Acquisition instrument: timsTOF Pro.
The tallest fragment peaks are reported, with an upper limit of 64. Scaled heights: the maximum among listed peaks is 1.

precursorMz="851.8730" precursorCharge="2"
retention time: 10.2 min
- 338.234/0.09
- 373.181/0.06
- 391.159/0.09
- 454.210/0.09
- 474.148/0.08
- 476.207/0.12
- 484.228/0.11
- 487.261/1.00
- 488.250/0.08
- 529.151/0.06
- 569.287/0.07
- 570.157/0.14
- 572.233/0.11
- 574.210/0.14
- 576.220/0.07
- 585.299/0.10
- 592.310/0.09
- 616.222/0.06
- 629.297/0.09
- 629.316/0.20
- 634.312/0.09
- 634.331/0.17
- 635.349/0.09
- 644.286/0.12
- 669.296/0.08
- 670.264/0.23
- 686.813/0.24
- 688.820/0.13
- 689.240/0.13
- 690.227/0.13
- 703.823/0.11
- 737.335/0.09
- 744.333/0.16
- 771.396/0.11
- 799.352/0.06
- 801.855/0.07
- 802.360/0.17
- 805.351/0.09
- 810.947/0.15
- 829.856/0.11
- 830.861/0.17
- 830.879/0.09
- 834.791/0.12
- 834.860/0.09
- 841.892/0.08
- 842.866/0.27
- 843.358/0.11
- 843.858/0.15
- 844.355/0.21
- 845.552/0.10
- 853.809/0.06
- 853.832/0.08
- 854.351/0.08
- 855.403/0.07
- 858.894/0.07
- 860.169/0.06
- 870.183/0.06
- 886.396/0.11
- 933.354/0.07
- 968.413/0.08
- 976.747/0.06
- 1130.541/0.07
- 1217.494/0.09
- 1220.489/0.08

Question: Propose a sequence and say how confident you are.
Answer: TNDDQDKDHFPTNR [0.99]

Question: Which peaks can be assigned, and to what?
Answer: y3-NH3 373.181, internal DDQD 474.148, y4 487.261, b5 574.210, y10 2+ 629.297, y5 634.331, y11 2+ 686.813, b6 689.240, y12 2+ 744.333, y6 771.396, parent-H2O 2+ 842.866, parent-NH3 2+ 843.358, parent-NH3 2+ 13C 843.858, parent-NH3 2+ 13C2 844.355

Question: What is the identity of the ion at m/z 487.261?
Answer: m/z 487.261 = y4; the last 4 residues (PTNR), charge 1+.

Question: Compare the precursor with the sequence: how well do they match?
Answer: The theoretical m/z is 851.8744, which gives an error of -1.7 ppm.

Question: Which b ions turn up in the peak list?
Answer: b5 and b6.

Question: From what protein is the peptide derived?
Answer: Late embryogenesis abundant protein 2 (O49817, Cicer arietinum), residues 141 to 154.